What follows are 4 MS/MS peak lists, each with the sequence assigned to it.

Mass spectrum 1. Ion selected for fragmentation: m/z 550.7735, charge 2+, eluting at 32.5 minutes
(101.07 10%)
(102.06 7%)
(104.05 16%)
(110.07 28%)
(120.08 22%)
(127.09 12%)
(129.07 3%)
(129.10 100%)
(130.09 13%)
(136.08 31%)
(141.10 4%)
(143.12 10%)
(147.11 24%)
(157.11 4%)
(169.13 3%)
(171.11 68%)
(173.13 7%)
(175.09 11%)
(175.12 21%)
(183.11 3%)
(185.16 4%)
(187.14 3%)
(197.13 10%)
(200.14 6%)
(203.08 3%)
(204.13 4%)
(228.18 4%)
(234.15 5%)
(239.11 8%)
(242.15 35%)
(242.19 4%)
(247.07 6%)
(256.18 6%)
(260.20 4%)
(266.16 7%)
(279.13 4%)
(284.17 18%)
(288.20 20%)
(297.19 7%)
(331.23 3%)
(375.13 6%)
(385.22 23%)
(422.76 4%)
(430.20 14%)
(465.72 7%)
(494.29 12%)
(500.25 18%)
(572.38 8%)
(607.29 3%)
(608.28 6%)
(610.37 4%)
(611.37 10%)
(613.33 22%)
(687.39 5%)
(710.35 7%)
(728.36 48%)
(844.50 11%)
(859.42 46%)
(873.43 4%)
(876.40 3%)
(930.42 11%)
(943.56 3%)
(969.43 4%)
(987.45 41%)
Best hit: LGAMDIDTHK
Est. probability: 99%
Calculated monoisotopic mass: 1099.5332 Da
Bonds covered: 9 of 9
Source protein: WD repeat-containing protein 43 (WDR43, Q15061)
Peak annotations:
101.07 int(GA-CO)
104.05 immonium M
110.07 immonium H
129.07 int(GA)
129.10 y(1)-H2O+
130.09 y(1)-NH3+
143.12 a(2)+
147.11 y(1)+
171.11 b(2)+
175.09 int(AM-CO)
203.08 int(AM)
239.11 int(TH)
242.15 b(3)+
247.07 int(MD)
266.16 y(2)-H2O+
284.17 y(2)+
375.13 int(GAMD)
385.22 y(3)+
430.20 y(7)++
465.72 y(8)++
500.25 y(4)+
613.33 y(5)+
710.35 y(6)-H2O+
728.36 y(6)+
987.45 y(9)+

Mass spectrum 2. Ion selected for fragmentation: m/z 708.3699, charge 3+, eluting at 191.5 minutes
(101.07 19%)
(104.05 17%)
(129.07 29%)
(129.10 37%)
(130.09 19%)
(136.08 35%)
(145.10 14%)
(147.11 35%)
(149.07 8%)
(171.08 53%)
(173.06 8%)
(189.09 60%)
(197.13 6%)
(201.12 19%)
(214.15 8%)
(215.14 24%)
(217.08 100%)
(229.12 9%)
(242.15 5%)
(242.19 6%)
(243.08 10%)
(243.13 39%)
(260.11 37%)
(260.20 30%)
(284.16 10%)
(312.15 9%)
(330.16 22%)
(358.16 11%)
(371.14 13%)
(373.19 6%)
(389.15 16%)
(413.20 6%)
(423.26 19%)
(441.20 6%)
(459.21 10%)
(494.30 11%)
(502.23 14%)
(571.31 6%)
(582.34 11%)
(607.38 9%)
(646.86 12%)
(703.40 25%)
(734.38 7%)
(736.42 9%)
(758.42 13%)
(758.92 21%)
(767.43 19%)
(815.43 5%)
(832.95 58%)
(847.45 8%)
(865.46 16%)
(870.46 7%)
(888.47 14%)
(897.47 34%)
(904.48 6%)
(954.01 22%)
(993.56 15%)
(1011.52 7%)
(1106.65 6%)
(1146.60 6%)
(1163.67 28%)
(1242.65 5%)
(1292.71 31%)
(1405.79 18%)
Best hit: TDLEMQIEGLKEELAYLK
Est. probability: 99%
Calculated monoisotopic mass: 2122.0868 Da
Bonds covered: 17 of 17
Source protein: Keratin, type I cytoskeletal 19 (KRT19, P08727)
Peak annotations:
101.07 immonium Q
104.05 immonium M
129.10 y(1)-H2O+
130.09 y(1)-NH3+
136.08 immonium Y
147.11 y(1)+
189.09 a(2)+
201.12 int(DL-CO)
214.15 int(QI-CO)
215.14 int(LE-CO)
217.08 b(2)+
229.12 int(DL)
242.15 int(QI)
242.19 y(2)-H2O+
243.13 int(LE)
260.11 int(MQ)
260.20 y(2)+
312.15 b(3)-H2O+
330.16 b(3)+
358.16 int(DLE)
371.14 int(EMQ-H2O)
373.19 int(MQI)
389.15 int(EMQ)
423.26 y(3)+
441.20 b(4)-H2O+
459.21 b(4)+
494.30 y(4)+
502.23 int(LEMQ)
582.34 y(10)++
607.38 y(5)+
646.86 y(11)++
703.40 y(12)++
736.42 y(6)+
758.42 y(13)-H2O++
758.92 y(13)-NH3++
767.43 y(13)++
832.95 y(14)++
847.45 y(7)-H2O+
865.46 y(7)+
888.47 y(15)-H2O++
897.47 y(15)++
954.01 y(16)++
993.56 y(8)+
1011.52 y(17)++
1106.65 y(9)+
1163.67 y(10)+
1292.71 y(11)+
1405.79 y(12)+

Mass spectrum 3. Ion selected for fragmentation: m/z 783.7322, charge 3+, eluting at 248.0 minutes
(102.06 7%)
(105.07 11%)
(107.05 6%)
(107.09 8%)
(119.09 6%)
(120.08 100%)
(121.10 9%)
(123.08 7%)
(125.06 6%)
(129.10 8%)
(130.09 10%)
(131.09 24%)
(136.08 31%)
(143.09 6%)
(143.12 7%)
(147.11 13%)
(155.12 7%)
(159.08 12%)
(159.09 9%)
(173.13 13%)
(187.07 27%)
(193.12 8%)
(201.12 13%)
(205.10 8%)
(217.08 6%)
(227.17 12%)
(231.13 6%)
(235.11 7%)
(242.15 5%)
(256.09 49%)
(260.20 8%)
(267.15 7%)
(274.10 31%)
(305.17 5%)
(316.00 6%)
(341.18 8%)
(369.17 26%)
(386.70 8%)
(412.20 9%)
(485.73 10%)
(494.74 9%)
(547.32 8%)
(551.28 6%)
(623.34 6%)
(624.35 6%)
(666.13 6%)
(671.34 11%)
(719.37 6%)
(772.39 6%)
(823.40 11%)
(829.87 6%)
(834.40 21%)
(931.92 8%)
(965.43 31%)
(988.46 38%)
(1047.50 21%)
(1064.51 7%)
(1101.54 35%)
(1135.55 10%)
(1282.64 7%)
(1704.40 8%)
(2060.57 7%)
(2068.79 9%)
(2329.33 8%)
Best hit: RSDNVVTSELLAVMDGDWTLK
Est. probability: 99%
Calculated monoisotopic mass: 2348.1682 Da
Bonds covered: 12 of 20
Source protein: Prostaglandin F2 receptor negative regulator (PTGFRN, Q9P2B2)
Peak annotations:
102.06 immonium E
129.10 y(1)-H2O+
130.09 y(1)-NH3+
147.11 y(1)+
159.09 immonium W
260.20 y(2)+
386.70 b(7)++
485.73 b(9)-H2O++
494.74 b(9)++
547.32 y(4)+
551.28 b(10)++
671.34 b(6)+
719.37 y(6)+
772.39 b(7)+
834.40 y(7)+
965.43 y(8)+
988.46 b(9)+
1064.51 y(9)+
1101.54 b(10)+
1135.55 y(10)+

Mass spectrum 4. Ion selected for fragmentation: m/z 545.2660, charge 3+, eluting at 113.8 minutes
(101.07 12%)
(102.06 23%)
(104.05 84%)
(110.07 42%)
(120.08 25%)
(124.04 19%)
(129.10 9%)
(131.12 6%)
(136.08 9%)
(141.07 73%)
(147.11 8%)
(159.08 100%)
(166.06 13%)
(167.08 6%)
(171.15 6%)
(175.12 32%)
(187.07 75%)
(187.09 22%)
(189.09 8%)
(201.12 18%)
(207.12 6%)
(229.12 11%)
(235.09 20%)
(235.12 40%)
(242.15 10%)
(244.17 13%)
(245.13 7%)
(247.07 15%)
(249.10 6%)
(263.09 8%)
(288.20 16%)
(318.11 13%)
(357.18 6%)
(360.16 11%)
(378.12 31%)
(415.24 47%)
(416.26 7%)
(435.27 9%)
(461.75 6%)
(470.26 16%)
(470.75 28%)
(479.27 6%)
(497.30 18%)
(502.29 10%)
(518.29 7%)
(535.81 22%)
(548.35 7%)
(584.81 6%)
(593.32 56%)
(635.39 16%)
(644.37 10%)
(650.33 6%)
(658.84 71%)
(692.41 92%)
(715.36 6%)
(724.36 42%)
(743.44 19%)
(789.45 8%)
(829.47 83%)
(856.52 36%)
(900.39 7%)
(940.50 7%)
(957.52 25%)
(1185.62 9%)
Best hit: GEMMDLQHGSLFLR
Est. probability: 99%
Calculated monoisotopic mass: 1632.7752 Da
Bonds covered: 12 of 13
Source protein: L-lactate dehydrogenase A chain (LDHA, P00338)
Peak annotations:
101.07 immonium Q
102.06 immonium E
104.05 immonium M
110.07 immonium H
120.08 immonium F
159.08 a(2)+
175.12 y(1)+
187.07 b(2)+
201.12 int(SL)
229.12 int(DL)
235.09 int(MM-CO)
242.15 int(LQ)
247.07 int(MD)
263.09 int(MM)
288.20 y(2)+
318.11 b(3)+
357.18 int(DLQ)
360.16 int(MDL)
378.12 int(MMD)
415.24 y(7)++
435.27 y(3)+
470.26 y(8)-H2O++
470.75 y(8)-NH3++
479.27 y(8)++
535.81 y(9)++
548.35 y(4)+
584.81 y(10)-NH3++
593.32 y(10)++
635.39 y(5)+
650.33 y(11)-NH3++
658.84 y(11)++
692.41 y(6)+
715.36 y(12)-H2O++
724.36 y(12)++
829.47 y(7)+
940.50 y(8)-NH3+
957.52 y(8)+

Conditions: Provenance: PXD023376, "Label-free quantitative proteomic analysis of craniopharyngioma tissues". Biological source: Homo sapiens. Digestion of the proteins employed trypsin. Instrument: Q Exactive Plus; fragmentation: HCD.